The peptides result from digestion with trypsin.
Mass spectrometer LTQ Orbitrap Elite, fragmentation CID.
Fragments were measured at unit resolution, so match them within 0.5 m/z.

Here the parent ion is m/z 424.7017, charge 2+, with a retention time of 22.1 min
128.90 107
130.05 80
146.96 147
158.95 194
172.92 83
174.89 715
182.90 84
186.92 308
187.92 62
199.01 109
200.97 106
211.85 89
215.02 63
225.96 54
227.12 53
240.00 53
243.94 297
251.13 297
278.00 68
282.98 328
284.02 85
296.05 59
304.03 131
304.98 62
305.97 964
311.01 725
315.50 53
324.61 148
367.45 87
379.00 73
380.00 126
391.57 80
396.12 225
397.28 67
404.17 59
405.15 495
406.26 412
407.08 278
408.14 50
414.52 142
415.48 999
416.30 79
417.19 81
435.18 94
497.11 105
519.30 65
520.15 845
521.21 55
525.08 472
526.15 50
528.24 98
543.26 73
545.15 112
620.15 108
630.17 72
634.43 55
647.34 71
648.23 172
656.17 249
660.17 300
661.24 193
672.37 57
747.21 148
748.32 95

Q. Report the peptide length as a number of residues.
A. Length: 8 residues.

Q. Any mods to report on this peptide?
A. Modifications to report: none.

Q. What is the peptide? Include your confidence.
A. EAGADVMR
Match confidence: 99%

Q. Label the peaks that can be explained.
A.
m/z 172.92: a2
m/z 174.89: y1
m/z 182.90: b2-H2O
m/z 200.97: b2
m/z 240.00: b3-H2O
m/z 296.05: y5(2+)
m/z 305.97: y2
m/z 311.01: b4-H2O
m/z 324.61: y6(2+)
m/z 405.15: y3
m/z 415.48: precursor-H2O(2+)
m/z 520.15: y4
m/z 521.21: y4 M+1
m/z 543.26: b6
m/z 630.17: y6-H2O
m/z 648.23: y6
m/z 656.17: b7-H2O

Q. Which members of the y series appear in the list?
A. y1, y2, y3, y4, y5 and y6.

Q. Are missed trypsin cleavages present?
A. Zero.

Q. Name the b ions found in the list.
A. b2 and b6.